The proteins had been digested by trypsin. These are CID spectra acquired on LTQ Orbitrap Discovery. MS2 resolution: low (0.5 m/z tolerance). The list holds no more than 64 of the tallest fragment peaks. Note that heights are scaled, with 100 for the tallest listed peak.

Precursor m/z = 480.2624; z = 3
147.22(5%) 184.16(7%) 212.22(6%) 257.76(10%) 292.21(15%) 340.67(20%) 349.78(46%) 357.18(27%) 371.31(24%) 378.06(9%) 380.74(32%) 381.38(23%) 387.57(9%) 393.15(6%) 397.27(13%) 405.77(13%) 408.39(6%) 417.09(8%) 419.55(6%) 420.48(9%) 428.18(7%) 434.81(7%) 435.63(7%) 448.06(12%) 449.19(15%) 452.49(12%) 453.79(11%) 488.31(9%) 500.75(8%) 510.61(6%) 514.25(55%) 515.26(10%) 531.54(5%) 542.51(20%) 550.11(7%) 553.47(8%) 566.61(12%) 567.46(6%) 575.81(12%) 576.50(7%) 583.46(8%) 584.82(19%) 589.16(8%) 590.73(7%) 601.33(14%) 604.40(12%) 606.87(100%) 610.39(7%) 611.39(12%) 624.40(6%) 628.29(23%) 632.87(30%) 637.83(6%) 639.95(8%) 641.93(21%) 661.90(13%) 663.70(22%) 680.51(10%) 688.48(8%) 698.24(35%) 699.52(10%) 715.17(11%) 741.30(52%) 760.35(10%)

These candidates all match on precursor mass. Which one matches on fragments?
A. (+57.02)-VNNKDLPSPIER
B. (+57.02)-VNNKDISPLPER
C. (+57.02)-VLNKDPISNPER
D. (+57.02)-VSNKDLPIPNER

Candidate A. Matching b and y ions: 14 for A, 12 for B, 7 for C and 8 for D.

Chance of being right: 0.85
Assigned peaks:
* 349.78 = y6++
* 357.18 = a3+
* 371.31 = b6++
* 417.09 = y3+
* 514.25 = y4+
* 515.26 = y4+ iso1
* 584.82 = y10++
* 601.33 = y5+
* 628.29 = b5+
* 632.87 = b11++ or y11-H2O++
* 641.93 = y11++
* 698.24 = y6+
* 741.30 = b6+